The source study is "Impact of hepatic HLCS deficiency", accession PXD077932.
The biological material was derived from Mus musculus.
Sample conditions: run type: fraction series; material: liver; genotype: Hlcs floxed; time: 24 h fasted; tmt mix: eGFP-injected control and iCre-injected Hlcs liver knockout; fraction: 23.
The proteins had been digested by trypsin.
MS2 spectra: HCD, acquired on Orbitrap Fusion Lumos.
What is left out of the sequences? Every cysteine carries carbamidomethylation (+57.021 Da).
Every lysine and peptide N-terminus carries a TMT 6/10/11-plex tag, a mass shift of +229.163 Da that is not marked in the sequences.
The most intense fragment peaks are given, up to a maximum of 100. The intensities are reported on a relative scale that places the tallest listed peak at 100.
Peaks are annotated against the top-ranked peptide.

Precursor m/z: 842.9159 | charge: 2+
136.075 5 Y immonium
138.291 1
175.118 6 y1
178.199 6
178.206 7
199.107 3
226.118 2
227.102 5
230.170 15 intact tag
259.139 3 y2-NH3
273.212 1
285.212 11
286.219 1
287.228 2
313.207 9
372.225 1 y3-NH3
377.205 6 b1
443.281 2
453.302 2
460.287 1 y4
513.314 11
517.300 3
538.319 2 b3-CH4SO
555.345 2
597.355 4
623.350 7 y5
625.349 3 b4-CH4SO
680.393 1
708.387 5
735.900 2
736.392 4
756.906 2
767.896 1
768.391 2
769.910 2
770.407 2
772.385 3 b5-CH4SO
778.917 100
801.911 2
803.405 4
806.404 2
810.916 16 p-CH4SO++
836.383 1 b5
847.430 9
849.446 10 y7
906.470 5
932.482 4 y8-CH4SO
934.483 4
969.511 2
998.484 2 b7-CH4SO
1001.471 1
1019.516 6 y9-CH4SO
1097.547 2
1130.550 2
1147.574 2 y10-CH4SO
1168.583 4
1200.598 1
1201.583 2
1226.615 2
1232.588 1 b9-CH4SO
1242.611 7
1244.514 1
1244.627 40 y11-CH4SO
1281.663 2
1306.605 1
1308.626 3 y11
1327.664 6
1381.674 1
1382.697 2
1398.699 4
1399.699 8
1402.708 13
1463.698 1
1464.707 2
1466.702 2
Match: M(+15.99)PQSM(+15.99)PEYALTR
Estimated probability: 90%
Modifications: oxidation on M1 and oxidation on M5; Molecular formula: C69[13C]4H118N17[15N]O23S2; Backbone bonds with an ion: 5 of 11; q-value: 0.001; Organism: Mus musculus; Measured neutral mass: 1683.817 Da; Order not fixed by the main ion series: P2-M5, P6-E7, A9-T11